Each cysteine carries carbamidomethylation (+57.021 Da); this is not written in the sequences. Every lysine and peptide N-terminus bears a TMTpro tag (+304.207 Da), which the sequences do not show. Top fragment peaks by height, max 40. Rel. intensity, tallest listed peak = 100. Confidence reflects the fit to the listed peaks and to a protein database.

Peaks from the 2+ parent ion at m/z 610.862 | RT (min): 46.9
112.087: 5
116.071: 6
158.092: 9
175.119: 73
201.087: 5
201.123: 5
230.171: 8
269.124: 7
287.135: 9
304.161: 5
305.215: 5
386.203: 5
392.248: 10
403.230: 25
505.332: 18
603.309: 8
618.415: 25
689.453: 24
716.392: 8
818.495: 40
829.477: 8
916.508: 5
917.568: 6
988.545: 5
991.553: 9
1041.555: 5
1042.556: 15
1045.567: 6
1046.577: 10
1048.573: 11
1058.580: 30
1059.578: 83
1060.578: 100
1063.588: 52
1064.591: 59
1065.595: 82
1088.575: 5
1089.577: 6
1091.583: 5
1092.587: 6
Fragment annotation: y1 at 175.12; y2 at 304.16; y3 at 403.23; y5 at 603.31; y6 at 716.39; y7 at 829.48; b1 at 392.25; b2 at 505.33; b3 at 618.42; b4 at 689.45; b5 at 818.50; b6 at 917.57; y1-NH3 at 158.09; y2-NH3 at 287.14; y3-NH3 at 386.20; R-NH3 immonium at 112.09; intact tag at 305.22
Best hit: SLLAEVER [0.99]
Mods: only the fixed ones
Molecular formula: C47[13C]7H94N12[15N]2O17
Theoretical neutral mass: 1219.7097 Da
Neutral mass: 1219.709 Da
Cleavage: one end was not made by the enzyme
Residues whose order the peaks leave open: none

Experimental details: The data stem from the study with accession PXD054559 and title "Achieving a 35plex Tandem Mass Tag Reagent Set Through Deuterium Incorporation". The biological material was derived from Homo sapiens. Experimental condition: material: cells. Digestion protease: trypsin. Ions fragmented via HCD.